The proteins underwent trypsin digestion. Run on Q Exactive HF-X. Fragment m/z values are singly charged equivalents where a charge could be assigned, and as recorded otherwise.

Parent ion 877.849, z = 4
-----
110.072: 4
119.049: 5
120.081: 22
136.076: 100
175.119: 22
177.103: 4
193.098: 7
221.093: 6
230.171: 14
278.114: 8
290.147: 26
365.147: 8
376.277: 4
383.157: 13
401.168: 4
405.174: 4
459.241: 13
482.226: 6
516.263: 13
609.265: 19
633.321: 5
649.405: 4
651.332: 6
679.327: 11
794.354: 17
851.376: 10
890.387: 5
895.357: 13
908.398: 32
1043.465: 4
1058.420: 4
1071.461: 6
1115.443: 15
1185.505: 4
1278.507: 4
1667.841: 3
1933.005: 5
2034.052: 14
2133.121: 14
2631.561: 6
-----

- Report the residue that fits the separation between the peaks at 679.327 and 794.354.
  The interval measures 115.027 and matches aspartate (D), residue mass 115.027.

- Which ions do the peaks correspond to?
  [(120.08, "immonium F"), (136.08, "immonium Y"), (175.12, "y1"), (193.10, "int(GY-CO)"), (221.09, "int(GY)"), (230.17, "tag ion"), (278.11, "int(YN)"), (290.15, "y2"), (405.17, "y3"), (459.24, "b3"), (516.26, "b4"), (609.27, "y5"), (651.33, "a5"), (679.33, "b5"), (794.35, "b6"), (851.38, "b7"), (890.39, "b8-H2O"), (895.36, "y8"), (908.40, "b8"), (1043.47, "a9"), (1058.42, "y9"), (1071.46, "b9"), (1115.44, "y10"), (1185.51, "b11"), (1278.51, "y11")]

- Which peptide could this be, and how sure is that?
  1. [TMT6plex]-GGDGYDGGYGGFDDYGGYNNYGYGNDGFDDR | firm, 99%

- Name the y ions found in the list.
  y1, y2, y3, y5, y8, y9, y10 and y11.

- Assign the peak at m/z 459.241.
  m/z 459.241 is identified as b3, representing the first 3 residues (GGD), charge 1+.

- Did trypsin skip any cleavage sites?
  Missed cleavages: none.